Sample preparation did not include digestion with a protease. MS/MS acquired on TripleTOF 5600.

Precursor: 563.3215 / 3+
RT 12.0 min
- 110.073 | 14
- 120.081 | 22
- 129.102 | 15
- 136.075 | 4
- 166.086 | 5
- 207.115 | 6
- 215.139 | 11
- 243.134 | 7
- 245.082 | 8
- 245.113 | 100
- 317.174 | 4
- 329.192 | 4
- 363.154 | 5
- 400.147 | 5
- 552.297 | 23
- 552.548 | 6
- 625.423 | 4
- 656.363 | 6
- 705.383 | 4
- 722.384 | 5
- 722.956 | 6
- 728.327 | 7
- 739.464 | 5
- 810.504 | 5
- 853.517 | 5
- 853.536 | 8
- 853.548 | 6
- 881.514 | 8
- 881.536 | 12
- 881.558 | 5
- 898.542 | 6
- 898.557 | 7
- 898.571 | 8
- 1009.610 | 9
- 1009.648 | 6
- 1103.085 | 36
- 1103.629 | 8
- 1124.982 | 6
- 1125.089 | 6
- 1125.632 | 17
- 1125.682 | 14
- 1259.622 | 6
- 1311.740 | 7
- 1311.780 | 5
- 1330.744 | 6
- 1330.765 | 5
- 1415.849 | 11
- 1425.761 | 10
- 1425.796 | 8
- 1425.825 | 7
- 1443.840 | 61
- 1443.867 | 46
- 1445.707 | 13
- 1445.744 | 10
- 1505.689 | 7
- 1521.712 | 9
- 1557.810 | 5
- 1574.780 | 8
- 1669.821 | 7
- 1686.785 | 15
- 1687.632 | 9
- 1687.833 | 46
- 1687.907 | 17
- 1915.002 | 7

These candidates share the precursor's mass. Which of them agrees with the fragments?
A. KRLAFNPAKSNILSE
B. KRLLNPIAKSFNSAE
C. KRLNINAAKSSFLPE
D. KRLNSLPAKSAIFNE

Pick C, KRLNINAAKSSFLPE.

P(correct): 0.99
Assigned peaks:
245.113 → y2
1443.840 → b13
120.081 → imm F
881.536 → b8
1415.849 → a13
1009.610 → b9
853.536 → a8
1425.825 → b13-18
739.464 → b6
1330.765 → b12
810.504 → b7
625.423 → b5